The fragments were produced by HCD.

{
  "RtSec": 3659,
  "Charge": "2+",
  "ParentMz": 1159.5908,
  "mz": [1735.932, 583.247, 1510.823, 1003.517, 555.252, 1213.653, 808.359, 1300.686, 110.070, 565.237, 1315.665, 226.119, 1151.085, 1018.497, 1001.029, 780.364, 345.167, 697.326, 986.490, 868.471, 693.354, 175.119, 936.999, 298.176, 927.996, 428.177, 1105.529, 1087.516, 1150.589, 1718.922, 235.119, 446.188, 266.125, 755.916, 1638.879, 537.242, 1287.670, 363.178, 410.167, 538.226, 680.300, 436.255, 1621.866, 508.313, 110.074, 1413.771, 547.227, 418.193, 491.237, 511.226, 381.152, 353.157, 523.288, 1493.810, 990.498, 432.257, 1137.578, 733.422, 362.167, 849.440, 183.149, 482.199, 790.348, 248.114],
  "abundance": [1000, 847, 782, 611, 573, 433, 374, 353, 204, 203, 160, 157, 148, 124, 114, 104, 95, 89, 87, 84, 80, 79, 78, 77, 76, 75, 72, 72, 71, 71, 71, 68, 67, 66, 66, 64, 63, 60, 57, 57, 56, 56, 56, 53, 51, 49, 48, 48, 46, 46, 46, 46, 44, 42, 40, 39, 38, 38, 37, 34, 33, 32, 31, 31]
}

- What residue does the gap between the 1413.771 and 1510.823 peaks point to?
  Difference 97.052, in line with proline (P) (residue mass 97.053).

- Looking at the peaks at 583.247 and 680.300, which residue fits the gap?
  Gap 97.053: proline (P), residue mass 97.053.

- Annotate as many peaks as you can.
  175.119 [y1], 432.257 [y4], 693.354 [y7], 849.440 [y9], 1003.517 [y11], 1213.653 [y13], 1300.686 [y14], 1413.771 [y15], 1510.823 [y16], 755.916 [y16++], 1638.879 [y17], 1735.932 [y18], 868.471 [y18++], 936.999 [y19++], 1001.029 [y21++], 446.188 [b5], 583.247 [b6], 680.300 [b7], 808.359 [b8], 1018.497 [b10], 1105.529 [b11], 1315.665 [b13], 986.490 [y11-NH3], 1621.866 [y17-NH3], 1718.922 [y18-NH3], 927.996 [y19-H2O++], 428.177 [b5-H2O], 565.237 [b6-H2O], 790.348 [b8-H2O], 1087.516 [b11-H2O], 418.193 [a5], 555.252 [a6], 780.364 [a8], 990.498 [a10], 1287.670 [a13], 1150.589 [precursor-H2O++], 1151.085 [precursor-NH3++], 226.119 [internal-PQ], 235.119 [internal-HP], 266.125 [internal-GAH], 298.176 [internal-PIS], 363.178 [internal-HPQ], 381.152 [internal-DGAH], 436.255 [internal-PQPI], 508.313 [internal-PISPI], 523.288 [internal-PQPIS], 110.070 [H immonium]

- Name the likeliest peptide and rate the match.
  TTDGAHPQPISPIPGGVSSSGLSR
Chance of being right: 0.99
Other candidates: n/a